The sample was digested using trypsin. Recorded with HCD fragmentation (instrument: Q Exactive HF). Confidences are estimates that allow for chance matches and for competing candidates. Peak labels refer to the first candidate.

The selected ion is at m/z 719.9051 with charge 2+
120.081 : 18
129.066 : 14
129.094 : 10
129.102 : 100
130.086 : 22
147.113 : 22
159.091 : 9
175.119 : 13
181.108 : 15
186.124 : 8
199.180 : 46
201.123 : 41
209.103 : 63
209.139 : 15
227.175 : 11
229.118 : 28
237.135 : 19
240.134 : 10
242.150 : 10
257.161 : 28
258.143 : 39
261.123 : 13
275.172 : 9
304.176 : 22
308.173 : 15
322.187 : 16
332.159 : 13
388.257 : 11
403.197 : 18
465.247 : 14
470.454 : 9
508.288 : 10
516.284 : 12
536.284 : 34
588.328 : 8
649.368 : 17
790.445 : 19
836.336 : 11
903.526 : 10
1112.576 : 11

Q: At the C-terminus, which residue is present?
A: K (lysine).

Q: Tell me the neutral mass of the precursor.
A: 1437.796 Da, i.e. (m/z − 1.00728) × 2.

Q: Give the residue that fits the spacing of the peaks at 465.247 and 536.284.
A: Gap of 71.037 observed, consistent with residue mass 71.037 for alanine (A).

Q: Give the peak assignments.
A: 147.11: y1; 275.17: y2; 388.26: y3; 790.45: y7; 903.53: y8; 229.12: b2; 465.25: b4; 536.28: b5; 649.37: b6; 129.10: y1-H2O; 130.09: y1-NH3; 257.16: y2-H2O; 258.14: y2-NH3; 201.12: a2; 508.29: a5; 308.17: int. VHA; 322.19: int. HAI; 332.16: int. PYA; 403.20: int. PYAA; 516.28: int. PYAAI

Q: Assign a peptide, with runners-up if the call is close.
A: {"DLVHAIPYAAIQK": "confident, 99%"}

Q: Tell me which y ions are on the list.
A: y1, y2, y3, y7 and y8.